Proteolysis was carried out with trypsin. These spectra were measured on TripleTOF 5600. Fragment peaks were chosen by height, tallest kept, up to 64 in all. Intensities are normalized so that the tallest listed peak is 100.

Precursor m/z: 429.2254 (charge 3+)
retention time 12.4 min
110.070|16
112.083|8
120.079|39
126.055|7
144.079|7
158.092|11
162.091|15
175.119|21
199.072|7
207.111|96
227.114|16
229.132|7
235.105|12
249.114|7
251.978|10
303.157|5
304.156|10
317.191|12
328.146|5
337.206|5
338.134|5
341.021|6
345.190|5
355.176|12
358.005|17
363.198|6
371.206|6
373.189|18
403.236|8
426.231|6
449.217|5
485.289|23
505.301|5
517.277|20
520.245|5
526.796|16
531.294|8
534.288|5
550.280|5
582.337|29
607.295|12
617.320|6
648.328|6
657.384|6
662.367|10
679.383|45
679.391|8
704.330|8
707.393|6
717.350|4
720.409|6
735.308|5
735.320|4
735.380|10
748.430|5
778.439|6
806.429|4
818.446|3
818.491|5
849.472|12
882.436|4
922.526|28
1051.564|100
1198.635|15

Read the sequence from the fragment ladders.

The neutral mass calculated from the precursor m/z 429.2254 and charge 3+ is 1284.654 Da.

Start at 19.018 (water plus a proton) and follow the y series from the C-terminus:
y1 175.119: +156.101 = R
y3 317.191: +142.072 = tentatively A + A
y5 485.289: +168.098 = tentatively A + P, order unknown
y6 582.337: +97.048 = P
y7 679.391: +97.054 = P
y9 922.526: +243.135 = tentatively D + K, or R + S, order unknown
y10 1051.564: +129.038 = E
y11 1198.635: +147.071 = F
The whole peptide (MH+) lies 87.03 above the last y ion, matching S

The b series goes from the N-terminus, and its starting value is a proton (1.007):
b2 235.105: +234.098 = tentatively A + Y, or F + S, or H + P, order unknown
b 607.295: +372.190 = a gap, left open
b 704.330: +97.035 = P

Together the steps give SFE[gap 243.135]PP[gap 168.098][gap 142.072]R, with each open stretch written as its mass.

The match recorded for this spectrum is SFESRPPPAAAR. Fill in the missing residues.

243.135 = SR (calculated 243.133)
168.098 = PA (calculated 168.090)
142.072 = AA (calculated 142.074)
Whole peptide: calculated 1284.657 Da, measured 1284.654.

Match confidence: 99%
Explained peaks: 120.079 is imm(F) | 158.092 is y1-NH3 | 175.119 is y1 | 207.111 is a2 | 229.132 is y2-NH3 | 235.105 is b2 | 304.156 is b5²⁺ | 317.191 is y3 | 355.176 is int. ESR-H2O | 363.198 is int. PPPA | 371.206 is y4-NH3 | 373.189 is int. ESR | 485.289 is y5 | 517.277 is y10-H2O²⁺ | 520.245 is int. FESR | 582.337 is y6 | 607.295 is b5 | 662.367 is y7-NH3 | 679.391 is y7 | 704.330 is b6 | 818.446 is y8-NH3 | 922.526 is y9 | 1051.564 is y10 | 1198.635 is y11